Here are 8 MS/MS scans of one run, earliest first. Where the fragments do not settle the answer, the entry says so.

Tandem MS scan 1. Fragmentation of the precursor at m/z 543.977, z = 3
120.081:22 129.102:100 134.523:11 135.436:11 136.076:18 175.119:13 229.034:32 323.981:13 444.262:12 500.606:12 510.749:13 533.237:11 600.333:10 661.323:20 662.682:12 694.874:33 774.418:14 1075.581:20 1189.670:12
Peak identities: 175.119 is y1 +R, 533.237 is y4 +DNE, 661.323 is y5 +K, 774.418 is y6 +L, 1075.581 is y9 +TSL, 694.874 is y12 2+ +AEI
Peptide call: LKAEITSLLKDNER (0.90)
Calculated monoisotopic mass: 1628.9097 Da | Explained intensity: 29%

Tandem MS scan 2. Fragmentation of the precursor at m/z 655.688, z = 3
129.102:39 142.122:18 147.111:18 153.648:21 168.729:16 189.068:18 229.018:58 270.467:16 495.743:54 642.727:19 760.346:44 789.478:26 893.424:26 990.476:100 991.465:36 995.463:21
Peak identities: 893.424 is y7, 990.476 is y8 +P, 495.743 is y8 2+, 789.478 is b7
Peptide call: KLVTYLASVPSEDVC(cam)KR (0.60); another sequence or form (0.40)

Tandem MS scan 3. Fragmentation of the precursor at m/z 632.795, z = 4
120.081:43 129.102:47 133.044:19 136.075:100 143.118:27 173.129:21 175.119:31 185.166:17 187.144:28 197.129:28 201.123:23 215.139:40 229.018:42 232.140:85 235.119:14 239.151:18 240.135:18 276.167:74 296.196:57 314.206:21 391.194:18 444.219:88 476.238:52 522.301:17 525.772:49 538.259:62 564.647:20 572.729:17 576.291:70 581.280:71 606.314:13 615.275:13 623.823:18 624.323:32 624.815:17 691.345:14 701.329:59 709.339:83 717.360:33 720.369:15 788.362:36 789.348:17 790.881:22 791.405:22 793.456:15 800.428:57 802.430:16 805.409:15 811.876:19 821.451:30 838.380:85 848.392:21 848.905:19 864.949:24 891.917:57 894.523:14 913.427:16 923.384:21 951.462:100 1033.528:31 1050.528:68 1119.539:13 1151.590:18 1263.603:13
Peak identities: 175.119 is y1 +R, 276.167 is y2 +T, 391.194 is y3 +D, 538.259 is y4 +F, 701.329 is y5 +Y, 788.362 is y6 +S, 789.348 is y13 2+, 239.151 is b2-H2O, 240.135 is b2-NH3, 120.081 is b2-H2O 2+, 811.876 is b14-NH3 2+, 136.075 is immonium Y
Peptide call: QKAEFIPHLESEDDTSYFDTR (0.90)
Calculated monoisotopic mass: 2527.1503 Da | Explained intensity: 22%

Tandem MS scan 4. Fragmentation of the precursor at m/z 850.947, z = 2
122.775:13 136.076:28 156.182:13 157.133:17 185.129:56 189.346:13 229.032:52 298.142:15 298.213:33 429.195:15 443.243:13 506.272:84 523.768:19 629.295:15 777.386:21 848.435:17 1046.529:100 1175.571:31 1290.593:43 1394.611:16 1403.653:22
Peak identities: 506.272 is y4, 777.386 is y7 +GVD, 848.435 is y8 +A, 1046.529 is y10 +PT, 523.768 is y10 2+, 1175.571 is y11 +E, 1290.593 is y12 +D, 185.129 is b2 +AI, 298.213 is b3 +I, 157.133 is a2, 136.076 is immonium Y
Peptide call: AIILDEPTAGVDPYAR (0.99)
Calculated monoisotopic mass: 1699.8781 Da | Explained intensity: 70%

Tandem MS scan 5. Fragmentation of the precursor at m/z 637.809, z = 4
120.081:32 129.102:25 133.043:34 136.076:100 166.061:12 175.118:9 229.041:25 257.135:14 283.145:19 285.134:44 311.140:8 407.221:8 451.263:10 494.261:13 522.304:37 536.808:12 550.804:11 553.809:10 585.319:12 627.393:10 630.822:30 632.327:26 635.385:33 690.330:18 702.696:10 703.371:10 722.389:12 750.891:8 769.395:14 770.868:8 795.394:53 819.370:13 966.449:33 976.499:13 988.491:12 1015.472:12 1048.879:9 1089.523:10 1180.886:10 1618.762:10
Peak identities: 632.327 is y5, 795.394 is y6 +Y, 1015.472 is y8 +GY, 285.134 is b2 +FH, 722.389 is b6, 494.261 is b8 2+ +HQ, 550.804 is b9 2+ +I, 630.822 is b10 2+ +C(cam), 129.102 is y1-H2O, 257.135 is a2, 120.081 is immonium F, 133.043 is immonium C(cam), 136.076 is immonium Y
Peptide call: FHPNLLHQIC(cam)LC(cam)GYYENLEK (0.90)
Calculated monoisotopic mass: 2547.2039 Da | Explained intensity: 51%

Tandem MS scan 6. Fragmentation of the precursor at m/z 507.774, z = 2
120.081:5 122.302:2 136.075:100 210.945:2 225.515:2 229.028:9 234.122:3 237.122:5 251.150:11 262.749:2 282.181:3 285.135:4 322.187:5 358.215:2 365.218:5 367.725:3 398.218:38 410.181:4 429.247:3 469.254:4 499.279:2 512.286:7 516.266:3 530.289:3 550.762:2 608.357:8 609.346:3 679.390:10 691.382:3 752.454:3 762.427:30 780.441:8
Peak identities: no ion series assigned
Peptide call: not identified

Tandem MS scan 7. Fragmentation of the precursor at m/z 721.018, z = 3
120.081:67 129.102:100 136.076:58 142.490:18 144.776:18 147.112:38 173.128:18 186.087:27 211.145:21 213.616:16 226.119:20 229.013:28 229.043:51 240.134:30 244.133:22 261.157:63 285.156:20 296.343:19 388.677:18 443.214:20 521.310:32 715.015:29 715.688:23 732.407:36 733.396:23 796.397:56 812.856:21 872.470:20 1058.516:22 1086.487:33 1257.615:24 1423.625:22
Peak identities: 147.112 is y1 +K, 261.157 is y2 +N, 521.310 is y4 +FL, 796.397 is y6 +M(ox)Q, 1058.516 is y8 +YV, 186.087 is b2 +QG, 285.156 is b3 +V, 129.102 is y1-H2O, 244.133 is y2-NH3, 732.407 is y6-CH4SO, 1086.487 is b10-NH3, 715.015 is p-H2O 3+, 120.081 is immonium F, 136.076 is immonium Y
Peptide call: QGVNNAEKFDYVM(ox)QFLNK (0.90)
Calculated monoisotopic mass: 2160.0310 Da | Explained intensity: 59%

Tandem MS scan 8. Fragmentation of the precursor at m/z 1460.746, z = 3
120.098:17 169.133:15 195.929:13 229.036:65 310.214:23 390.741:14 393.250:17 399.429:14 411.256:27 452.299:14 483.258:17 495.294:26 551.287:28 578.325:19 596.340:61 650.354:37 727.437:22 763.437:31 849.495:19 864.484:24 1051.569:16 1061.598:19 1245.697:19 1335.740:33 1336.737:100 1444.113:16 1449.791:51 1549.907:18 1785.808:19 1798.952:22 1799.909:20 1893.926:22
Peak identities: 727.437 is y7, 864.484 is y8 +H, 1335.740 is y12, 1449.791 is y13 +N, 1798.952 is y16 +SYV, 495.294 is b5, 596.340 is b6 +T, 1245.697 is b12, 578.325 is b6-H2O, 310.214 is int(PVL), 551.287 is int(PPDQL), 650.354 is int(PPDQLV)
Peptide call: GQPVLTPPDQLVIANIDQSDFEGFSYVNPQFVHPILQSAV (0.60); another sequence or form (0.40)

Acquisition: The sample analysed here came from Homo sapiens. Protease used: trypsin. Fragmentation by HCD; spectra measured on Orbitrap Eclipse.